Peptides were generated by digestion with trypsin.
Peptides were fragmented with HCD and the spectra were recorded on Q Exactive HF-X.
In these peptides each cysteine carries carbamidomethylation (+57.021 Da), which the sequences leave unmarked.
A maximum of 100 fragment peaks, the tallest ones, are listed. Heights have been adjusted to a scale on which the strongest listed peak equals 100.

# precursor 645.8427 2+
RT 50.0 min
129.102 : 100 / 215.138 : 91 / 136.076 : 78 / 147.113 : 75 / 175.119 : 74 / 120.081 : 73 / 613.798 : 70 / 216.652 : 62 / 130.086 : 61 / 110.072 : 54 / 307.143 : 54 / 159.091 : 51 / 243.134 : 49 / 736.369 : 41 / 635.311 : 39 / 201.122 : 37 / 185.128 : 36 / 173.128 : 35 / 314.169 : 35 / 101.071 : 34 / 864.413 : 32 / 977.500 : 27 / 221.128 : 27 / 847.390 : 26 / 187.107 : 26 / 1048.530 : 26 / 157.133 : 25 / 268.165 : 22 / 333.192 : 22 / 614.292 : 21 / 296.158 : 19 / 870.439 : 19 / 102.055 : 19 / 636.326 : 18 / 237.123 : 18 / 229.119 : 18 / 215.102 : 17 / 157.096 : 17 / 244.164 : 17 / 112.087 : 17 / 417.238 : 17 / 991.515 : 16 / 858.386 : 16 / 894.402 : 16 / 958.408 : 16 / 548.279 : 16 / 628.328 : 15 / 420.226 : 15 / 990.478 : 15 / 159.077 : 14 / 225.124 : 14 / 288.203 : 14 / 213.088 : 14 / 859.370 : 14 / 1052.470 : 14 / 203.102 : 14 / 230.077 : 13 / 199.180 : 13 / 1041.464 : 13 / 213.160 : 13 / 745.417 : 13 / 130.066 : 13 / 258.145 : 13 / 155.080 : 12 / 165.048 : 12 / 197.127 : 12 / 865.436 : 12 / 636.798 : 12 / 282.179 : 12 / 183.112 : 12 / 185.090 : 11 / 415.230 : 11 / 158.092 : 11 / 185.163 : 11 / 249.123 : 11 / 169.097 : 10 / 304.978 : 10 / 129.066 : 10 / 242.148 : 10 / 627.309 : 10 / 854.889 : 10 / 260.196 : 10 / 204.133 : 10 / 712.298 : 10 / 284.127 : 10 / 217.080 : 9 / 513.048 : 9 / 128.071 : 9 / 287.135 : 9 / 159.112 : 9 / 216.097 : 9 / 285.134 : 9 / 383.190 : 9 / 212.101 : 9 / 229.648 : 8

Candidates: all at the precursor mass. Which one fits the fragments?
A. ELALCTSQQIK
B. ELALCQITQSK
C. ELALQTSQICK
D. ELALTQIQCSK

C. Matches among the b and y ions: 7 for A, 6 for B, 11 for C and 7 for D.

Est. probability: 99%
Ions assigned:
147.113 y1+
307.143 y2+
420.226 y3+
548.279 y4+
635.311 y5+
736.369 y6+
864.413 y7+
977.500 y8+
1048.530 y9+
243.134 b2+
314.169 b3+
129.102 y1-H2O+
130.086 y1-NH3+
847.390 y7-NH3+
225.124 b2-H2O+
296.158 b3-H2O+
102.055 a1+
215.138 a2+
101.071 imm Q